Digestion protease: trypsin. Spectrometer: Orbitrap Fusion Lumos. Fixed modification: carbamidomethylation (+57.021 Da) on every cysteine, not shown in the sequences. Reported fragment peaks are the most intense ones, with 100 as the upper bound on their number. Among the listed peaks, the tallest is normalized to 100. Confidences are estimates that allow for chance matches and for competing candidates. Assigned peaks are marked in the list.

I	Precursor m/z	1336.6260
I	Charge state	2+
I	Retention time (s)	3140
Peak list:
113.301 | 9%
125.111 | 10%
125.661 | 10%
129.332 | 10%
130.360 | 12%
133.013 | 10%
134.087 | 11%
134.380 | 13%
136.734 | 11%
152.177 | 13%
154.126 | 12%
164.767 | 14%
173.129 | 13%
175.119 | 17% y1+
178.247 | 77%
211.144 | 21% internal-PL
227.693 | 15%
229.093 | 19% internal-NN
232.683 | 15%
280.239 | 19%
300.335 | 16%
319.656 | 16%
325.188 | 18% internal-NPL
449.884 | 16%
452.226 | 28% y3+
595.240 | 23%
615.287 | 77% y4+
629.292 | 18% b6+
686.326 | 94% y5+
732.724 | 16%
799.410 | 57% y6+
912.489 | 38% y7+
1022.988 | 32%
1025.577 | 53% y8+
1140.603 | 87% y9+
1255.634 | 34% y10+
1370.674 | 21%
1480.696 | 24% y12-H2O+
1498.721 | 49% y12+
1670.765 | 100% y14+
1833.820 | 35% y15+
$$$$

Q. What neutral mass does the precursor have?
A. It comes to 2671.237 Da, via (m/z − 1.00728) × 2.

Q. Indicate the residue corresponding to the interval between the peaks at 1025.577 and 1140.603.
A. A gap of 115.026 fits aspartate (D), residue mass 115.027.

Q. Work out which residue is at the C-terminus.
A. It is arginine (R).

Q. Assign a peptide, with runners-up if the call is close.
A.
- EASINNPLYGDENDDIILAYYNR, probability 99%

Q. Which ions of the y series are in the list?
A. y1, y3, y4, y5, y6, y7, y8, y9, y10, y12, y14 and y15.

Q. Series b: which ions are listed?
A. b6.